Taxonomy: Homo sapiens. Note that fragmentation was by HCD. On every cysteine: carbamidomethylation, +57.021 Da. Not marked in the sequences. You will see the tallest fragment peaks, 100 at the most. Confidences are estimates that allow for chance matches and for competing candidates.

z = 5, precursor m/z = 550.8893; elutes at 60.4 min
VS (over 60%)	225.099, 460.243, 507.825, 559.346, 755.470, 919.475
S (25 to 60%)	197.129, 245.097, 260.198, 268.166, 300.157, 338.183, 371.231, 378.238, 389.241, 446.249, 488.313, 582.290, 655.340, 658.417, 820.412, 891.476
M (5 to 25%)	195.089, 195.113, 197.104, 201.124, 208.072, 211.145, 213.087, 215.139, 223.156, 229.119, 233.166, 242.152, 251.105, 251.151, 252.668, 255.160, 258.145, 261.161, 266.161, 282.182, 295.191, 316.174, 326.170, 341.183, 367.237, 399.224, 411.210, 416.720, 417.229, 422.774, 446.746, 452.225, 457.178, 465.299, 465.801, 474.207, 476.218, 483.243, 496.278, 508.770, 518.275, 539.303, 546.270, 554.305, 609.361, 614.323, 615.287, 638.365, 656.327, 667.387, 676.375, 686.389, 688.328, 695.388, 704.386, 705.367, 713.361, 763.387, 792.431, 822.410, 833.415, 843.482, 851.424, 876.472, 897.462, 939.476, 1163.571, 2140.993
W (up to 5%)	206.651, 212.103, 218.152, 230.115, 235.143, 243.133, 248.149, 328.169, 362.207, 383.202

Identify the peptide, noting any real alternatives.
- SHLGRPDGVPM(ox)PDKYSLEPVAVELK, 0.99

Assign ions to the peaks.
b9 919.475; y5 559.346; b2 225.099; b9++ 460.243; y7 755.470; y2 260.198; y7++ 378.238; b11++ 582.290; y6 658.417; AVE internal 300.157; b3 338.183; VP internal 197.129; PM(ox) internal 245.097; PVA internal 268.166; y3 389.241; y3-H2O 371.231; y4 488.313; b8 820.412; PVAVE internal 496.278; b13++ 688.328; HL internal 251.151; a2 197.104; PVAV internal 367.237; PDK internal 341.183; SL internal 201.124; b10++ 508.770; b11 1163.571; b7 763.387; PD internal 213.087; EPV internal 326.170; PVAVEL internal 609.361; LE-CO internal 215.139; VE internal 229.119; HL-CO internal 223.156; PM(ox)PD internal 457.178; VAVE internal 399.224; YS internal 251.105; b6-NH3++ 316.174; LE internal 243.133

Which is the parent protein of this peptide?
Phosphoglycerate kinase 1 (PGK1, P00558), residues 62 to 86.

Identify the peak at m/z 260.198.
The identity of the m/z 260.198 peak is y2: the last 2 residues (LK), charge 1+.

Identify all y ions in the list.
y2, y3, y4, y5, y6 and y7.

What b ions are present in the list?
b2, b3, b7, b8, b9, b10, b11 and b13.